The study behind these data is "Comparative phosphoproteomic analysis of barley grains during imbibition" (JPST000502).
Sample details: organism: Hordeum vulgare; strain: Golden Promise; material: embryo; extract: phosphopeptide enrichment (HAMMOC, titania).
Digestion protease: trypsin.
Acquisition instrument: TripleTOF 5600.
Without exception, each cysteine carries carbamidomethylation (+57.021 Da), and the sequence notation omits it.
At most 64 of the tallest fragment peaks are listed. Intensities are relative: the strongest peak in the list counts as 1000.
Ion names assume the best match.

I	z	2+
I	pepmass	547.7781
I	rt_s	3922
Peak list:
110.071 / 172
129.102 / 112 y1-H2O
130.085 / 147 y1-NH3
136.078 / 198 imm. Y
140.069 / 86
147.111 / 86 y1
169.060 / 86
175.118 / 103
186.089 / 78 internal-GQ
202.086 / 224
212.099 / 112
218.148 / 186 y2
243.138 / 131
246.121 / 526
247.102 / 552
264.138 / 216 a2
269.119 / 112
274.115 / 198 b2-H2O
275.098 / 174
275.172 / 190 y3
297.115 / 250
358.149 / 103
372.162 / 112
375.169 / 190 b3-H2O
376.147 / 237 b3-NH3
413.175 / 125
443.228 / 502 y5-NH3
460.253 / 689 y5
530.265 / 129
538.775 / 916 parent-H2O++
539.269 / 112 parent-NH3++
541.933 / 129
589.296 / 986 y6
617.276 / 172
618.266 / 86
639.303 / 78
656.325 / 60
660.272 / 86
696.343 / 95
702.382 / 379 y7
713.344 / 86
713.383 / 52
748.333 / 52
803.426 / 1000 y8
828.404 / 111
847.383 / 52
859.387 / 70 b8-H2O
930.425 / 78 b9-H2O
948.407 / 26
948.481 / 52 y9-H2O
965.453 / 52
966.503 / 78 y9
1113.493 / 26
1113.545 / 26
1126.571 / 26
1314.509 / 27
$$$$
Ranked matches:
- QYTLEGQGAK | 99%
Modifications: none; Molecular formula: C47H75N13O17; Error: +1.1 ppm; Intensity explained: 61%; Cleavages seen: 8 of 9; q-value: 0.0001; Order not fixed by the main ion series: G6-Q7